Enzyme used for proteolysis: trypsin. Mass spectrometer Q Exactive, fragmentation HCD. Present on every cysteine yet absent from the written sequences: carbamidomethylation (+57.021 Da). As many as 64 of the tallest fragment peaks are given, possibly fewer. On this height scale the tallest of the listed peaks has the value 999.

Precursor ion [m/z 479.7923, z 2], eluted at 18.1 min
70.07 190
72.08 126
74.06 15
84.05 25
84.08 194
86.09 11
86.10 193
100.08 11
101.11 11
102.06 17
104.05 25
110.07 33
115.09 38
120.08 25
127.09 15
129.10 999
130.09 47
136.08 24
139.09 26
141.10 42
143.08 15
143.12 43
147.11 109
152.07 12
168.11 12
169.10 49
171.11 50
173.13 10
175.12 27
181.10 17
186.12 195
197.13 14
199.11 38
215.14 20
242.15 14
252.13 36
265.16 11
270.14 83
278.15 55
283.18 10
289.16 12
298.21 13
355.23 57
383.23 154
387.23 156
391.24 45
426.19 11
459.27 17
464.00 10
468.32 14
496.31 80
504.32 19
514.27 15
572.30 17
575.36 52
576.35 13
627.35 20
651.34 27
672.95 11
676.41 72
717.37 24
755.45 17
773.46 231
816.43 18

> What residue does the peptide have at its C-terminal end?
K = lysine.

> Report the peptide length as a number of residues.
A total of 9 residues.

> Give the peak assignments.
147.11 (y_1 +K) | 278.15 (y_2 +M) | 391.24 (y_3 +I) | 504.32 (y_4 +I) | 575.36 (y_5 +A) | 676.41 (y_6 +T) | 773.46 (y_7 +P) | 387.23 (y_7 2+) | 186.12 (b_2 +GK) | 283.18 (b_3 +P) | 129.10 (y_1-H2O) | 130.09 (y_1-NH3) | 755.45 (y_7-H2O) | 168.11 (b_2-H2O) | 169.10 (b_2-NH3) | 265.16 (b_3-H2O) | 252.13 (int. PTA-H2O) | 270.14 (int. PTA) | 298.21 (int. AII) | 383.23 (int. PTAI) | 496.31 (int. PTAII) | 627.35 (int. PTAIIM) | 70.07 (imm P) | 74.06 (imm T) | 84.08 (imm K-NH3) | 86.10 (imm L/I) | 101.11 (imm K) | 104.05 (imm M)

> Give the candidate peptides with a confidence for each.
GKPTAIIMK
Conf.: 0.99

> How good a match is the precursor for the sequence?
m/z (calc) = 479.7913; error = +2.0 ppm.

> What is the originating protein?
Transketolase, thiamine diphosphate binding domain protein (ANACAC_01052, B0MBN1, Anaerostipes caccae), residues 227 to 235.